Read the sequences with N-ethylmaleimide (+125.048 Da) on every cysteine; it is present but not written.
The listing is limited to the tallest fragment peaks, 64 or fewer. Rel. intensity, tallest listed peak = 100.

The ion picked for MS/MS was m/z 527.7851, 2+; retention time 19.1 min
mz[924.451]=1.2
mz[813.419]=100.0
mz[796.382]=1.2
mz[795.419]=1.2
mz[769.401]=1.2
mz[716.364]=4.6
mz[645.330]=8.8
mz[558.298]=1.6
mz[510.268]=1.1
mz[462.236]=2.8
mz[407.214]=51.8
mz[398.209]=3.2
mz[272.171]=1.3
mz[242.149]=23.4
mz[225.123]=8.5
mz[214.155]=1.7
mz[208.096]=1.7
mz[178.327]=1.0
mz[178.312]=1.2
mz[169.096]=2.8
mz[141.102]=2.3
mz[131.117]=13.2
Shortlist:
1) LQPASNATPR (confidence 0.99)
Modified residues: none
Calculated monoisotopic mass: 1053.5567 Da
Observed mass: 1053.556 Da
Order not fixed by the main ion series: L1-Q2, N6-T8, P9-R10
Annotation:
mz[924.451]=1.2 y9-17
mz[813.419]=100.0 y8
mz[796.382]=1.2 unassigned
mz[795.419]=1.2 unassigned
mz[769.401]=1.2 unassigned
mz[716.364]=4.6 y7
mz[645.330]=8.8 y6
mz[558.298]=1.6 y5
mz[510.268]=1.1 unassigned
mz[462.236]=2.8 y9-18^2
mz[407.214]=51.8 y8^2
mz[398.209]=3.2 y8-18^2
mz[272.171]=1.3 y2
mz[242.149]=23.4 b2
mz[225.123]=8.5 b2-17
mz[214.155]=1.7 a2
mz[208.096]=1.7 unassigned
mz[178.327]=1.0 unassigned
mz[178.312]=1.2 unassigned
mz[169.096]=2.8 internal PA
mz[141.102]=2.3 internal PA-28
mz[131.117]=13.2 unassigned

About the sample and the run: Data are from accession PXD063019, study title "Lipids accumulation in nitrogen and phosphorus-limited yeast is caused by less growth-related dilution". Species in the dataset: Yarrowia lipolytica and Rhodotorula toruloides. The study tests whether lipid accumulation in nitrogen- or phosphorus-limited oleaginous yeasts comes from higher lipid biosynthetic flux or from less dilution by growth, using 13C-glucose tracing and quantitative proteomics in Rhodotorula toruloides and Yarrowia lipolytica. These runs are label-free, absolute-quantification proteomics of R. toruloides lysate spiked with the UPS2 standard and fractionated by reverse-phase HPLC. The digest was prepared with trypsin. The peptide ions were fragmented by HCD.